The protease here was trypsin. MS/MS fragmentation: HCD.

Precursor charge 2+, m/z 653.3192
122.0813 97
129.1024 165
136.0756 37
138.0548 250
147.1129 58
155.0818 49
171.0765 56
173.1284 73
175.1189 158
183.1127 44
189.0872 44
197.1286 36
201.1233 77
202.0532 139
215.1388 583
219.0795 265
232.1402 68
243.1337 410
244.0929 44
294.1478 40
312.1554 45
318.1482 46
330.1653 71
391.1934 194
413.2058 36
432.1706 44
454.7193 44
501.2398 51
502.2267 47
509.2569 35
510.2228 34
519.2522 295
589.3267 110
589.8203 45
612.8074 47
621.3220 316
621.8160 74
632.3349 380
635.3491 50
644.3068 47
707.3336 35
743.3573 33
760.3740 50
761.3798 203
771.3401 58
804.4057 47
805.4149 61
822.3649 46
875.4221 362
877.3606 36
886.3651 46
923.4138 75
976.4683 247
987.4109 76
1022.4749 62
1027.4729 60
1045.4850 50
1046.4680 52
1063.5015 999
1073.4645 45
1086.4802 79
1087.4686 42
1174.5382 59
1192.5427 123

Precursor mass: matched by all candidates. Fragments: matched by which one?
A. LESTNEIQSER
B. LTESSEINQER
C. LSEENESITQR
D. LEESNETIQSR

Answer: A
Number of matched b and y ions: 11 for A, 5 for B, 5 for C and 4 for D.

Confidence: near certain, 99%
Peak annotations:
m/z 171.0765: int ST-H2O
m/z 175.1189: y1
m/z 189.0872: int ST
m/z 215.1388: a2
m/z 243.1337: b2
m/z 244.0929: int NE
m/z 312.1554: b3-H2O
m/z 330.1653: b3
m/z 391.1934: y3
m/z 413.2058: b4-H2O
m/z 432.1706: int ESTN
m/z 501.2398: y4-H2O
m/z 502.2267: y4-NH3
m/z 519.2522: y4
m/z 632.3349: y5
m/z 644.3068: precursor-H2O^2
m/z 761.3798: y6
m/z 875.4221: y7
m/z 976.4683: y8
m/z 1045.4850: y9-H2O
m/z 1046.4680: y9-NH3
m/z 1063.5015: y9
m/z 1174.5382: y10-H2O
m/z 1192.5427: y10
Likely interfering peptide: AM(ox)VTDAENYM(ox)K [z=2] - y1 147.1129, b2 219.0795, y2 294.1478, b3 318.1482, y7 886.3651, y8 987.4109, y9 1086.4802